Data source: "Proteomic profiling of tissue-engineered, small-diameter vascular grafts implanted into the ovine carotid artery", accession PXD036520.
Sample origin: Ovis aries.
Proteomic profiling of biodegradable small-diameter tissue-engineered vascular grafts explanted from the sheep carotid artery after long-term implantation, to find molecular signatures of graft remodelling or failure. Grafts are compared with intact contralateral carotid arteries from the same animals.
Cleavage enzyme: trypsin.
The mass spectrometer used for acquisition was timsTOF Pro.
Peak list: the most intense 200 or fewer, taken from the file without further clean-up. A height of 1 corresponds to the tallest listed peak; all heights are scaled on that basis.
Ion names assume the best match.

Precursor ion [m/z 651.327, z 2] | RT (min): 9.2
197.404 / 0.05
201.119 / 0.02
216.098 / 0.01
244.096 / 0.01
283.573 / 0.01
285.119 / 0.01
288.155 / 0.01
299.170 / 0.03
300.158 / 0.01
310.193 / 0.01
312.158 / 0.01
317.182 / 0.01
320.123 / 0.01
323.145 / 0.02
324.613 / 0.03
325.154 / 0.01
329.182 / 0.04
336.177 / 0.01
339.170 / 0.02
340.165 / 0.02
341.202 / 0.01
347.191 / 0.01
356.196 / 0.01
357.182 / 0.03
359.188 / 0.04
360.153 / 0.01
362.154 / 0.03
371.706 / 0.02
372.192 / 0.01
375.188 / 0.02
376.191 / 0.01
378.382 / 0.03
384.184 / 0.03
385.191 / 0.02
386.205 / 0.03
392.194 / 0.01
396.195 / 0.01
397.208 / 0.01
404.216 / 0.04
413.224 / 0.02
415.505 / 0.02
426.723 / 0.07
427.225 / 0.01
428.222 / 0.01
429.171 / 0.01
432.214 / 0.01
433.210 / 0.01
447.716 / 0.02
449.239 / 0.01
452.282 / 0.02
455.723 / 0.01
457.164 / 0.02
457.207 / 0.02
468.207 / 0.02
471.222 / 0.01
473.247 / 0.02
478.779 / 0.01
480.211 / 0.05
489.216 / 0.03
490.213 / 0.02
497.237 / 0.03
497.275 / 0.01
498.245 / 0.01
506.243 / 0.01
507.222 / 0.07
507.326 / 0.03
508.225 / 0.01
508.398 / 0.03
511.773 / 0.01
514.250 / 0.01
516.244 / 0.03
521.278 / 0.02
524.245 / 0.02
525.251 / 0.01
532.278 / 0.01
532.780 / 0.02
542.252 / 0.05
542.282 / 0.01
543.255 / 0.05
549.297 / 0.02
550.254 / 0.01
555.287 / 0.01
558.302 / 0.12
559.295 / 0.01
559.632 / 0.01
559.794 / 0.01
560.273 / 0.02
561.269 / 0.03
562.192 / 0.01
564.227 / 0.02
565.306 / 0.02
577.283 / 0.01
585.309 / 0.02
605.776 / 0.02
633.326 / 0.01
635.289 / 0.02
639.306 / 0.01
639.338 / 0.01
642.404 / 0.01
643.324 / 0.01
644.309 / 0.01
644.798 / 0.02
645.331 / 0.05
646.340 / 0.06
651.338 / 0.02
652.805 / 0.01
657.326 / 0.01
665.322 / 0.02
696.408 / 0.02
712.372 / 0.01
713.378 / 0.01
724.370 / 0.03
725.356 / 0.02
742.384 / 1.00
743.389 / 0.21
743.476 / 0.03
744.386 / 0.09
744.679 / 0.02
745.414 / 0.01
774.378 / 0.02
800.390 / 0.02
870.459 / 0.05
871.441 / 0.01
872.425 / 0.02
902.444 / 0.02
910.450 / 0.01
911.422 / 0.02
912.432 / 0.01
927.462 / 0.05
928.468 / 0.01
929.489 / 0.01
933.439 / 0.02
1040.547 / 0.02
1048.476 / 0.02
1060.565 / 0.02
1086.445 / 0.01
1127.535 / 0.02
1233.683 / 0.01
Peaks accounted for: 742.384 (y7), 743.389 (y7 iso1), 558.302 (y5), 744.386 (y7 iso2), 426.723 (y8-H2O++), 645.331 (y6), 542.252 (b6-H2O), 927.462 (y9), 404.216 (a5), 357.182 (b4-H2O), 724.370 (y7-H2O), 299.170 (int LGQ), 386.205 (int SLGQ), 1040.547 (y10), 911.422 (b10-NH3), 725.356 (y7-NH3), 560.273 (b6), 1127.535 (b12), 375.188 (b4), 455.723 (y9-NH3++), 555.287 (y11-H2O++), 912.432 (b10-NH3 iso1), 244.096 (b3-H2O), 427.225 (y8-H2O++ iso1), 432.214 (b5), 657.326 (b7), 288.155 (int SSL), 347.191 (a4), 511.773 (y10-H2O++), 639.306 (b7-H2O), 376.191 (b4 iso1), 928.468 (y9 iso1)
ID: SSSLGQPSPSAQR - near certain
Mods: none
Elemental formula: C52H88N18O21
Theoretical neutral mass: 1300.6371 Da
Intensity explained: 52%
Bond coverage: 7 of 12
Neutral mass: 1300.639 Da
Order not fixed by the main ion series: P9-Q12